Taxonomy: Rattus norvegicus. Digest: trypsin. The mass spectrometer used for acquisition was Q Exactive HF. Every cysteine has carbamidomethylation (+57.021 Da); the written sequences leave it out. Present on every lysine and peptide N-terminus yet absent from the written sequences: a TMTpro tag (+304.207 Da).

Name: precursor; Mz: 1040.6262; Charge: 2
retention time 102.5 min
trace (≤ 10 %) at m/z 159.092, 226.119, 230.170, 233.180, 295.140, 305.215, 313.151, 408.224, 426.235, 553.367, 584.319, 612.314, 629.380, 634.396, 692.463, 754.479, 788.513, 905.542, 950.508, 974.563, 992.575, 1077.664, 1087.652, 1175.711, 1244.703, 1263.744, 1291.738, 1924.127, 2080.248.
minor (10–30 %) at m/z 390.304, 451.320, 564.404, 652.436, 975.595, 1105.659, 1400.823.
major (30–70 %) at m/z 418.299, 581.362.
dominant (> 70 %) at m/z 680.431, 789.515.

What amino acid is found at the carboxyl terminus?
Lysine (K).

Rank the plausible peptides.
- LYVPQSLWPQIK (confidence 0.99)

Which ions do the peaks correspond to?
789.52 (y4), 680.43 (b3), 581.36 (b2), 418.30 (b1), 451.32 (y1), 975.60 (y5), 1400.82 (y9), 652.44 (a3), 564.40 (y2), 1105.66 (b7), 390.30 (a1), 305.22 (tag ion), 992.58 (b6), 1291.74 (b8), 226.12 (int. PQ), 553.37 (a2), 1087.65 (b7-H2O), 2080.25 (p), 905.54 (b5), 612.31 (int. PQSLW), 313.15 (int. PQS), 426.24 (int. PQSL), 1175.71 (y7), 1263.74 (a8), 692.46 (y3), 159.09 (imm(W)), 295.14 (int. PQS-H2O), 1077.66 (a7), 974.56 (b6-H2O)

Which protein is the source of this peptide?
Delta-1-pyrroline-5-carboxylate dehydrogenase, mitochondrial (Aldh4a1, P0C2X9), residues 353 to 364 (not unique: other genes encoding it, 2).